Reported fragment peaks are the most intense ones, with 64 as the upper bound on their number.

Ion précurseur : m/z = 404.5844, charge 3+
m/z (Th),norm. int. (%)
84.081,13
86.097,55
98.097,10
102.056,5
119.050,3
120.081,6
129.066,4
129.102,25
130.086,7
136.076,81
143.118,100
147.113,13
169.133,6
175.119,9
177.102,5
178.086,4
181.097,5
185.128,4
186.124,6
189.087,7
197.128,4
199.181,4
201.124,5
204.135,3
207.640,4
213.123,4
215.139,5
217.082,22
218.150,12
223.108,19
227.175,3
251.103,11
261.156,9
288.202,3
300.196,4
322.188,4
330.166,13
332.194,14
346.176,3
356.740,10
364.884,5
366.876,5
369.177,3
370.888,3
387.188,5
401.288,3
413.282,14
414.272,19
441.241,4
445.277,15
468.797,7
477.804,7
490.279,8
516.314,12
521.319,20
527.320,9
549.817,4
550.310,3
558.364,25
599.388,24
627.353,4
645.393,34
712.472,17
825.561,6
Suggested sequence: (+57.02)-LSELLGKPVAK
Chance of being right: 85%
Mods: carbamidomethylation on the N-terminus | Monoisotopic mass: 1210.7285 Da | Error: +2.3 ppm | Bond coverage: 8 of 10 | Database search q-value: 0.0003 | Stretches of unproven order: G6-K7, P8-V9
Peak identities: 147.113: y(1) | 218.150: y(2) | 414.272: y(4) | 207.640: y(4)++ | 599.388: y(6) | 300.196: y(6)++ | 712.472: y(7) | 356.740: y(7)++ | 825.561: y(8) | 413.282: y(8)++ | 477.804: y(9)++ | 521.319: y(10)++ | 387.188: b(3) | 129.102: y(1)-H2O | 130.086: y(1)-NH3 | 201.124: y(2)-NH3 | 468.797: y(9)-H2O++ | 369.177: b(3)-H2O | 143.118: a(1) | 169.133: internal PV-CO | 186.124: internal GK | 189.087: internal SE-CO | 197.128: internal PV | 199.181: internal LL-CO | 217.082: internal SE | 227.175: internal LL | 330.166: internal SEL | 84.081: imm(K-NH3) | 86.097: imm(L/I) | 102.056: imm(E)

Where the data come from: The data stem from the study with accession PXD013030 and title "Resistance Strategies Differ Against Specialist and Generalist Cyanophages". Conditions of this sample: organism: Synechococcus; treatment: cyanophage infection. The protease used was trypsin. Instrument used: Q Exactive. Fragmentation used: HCD.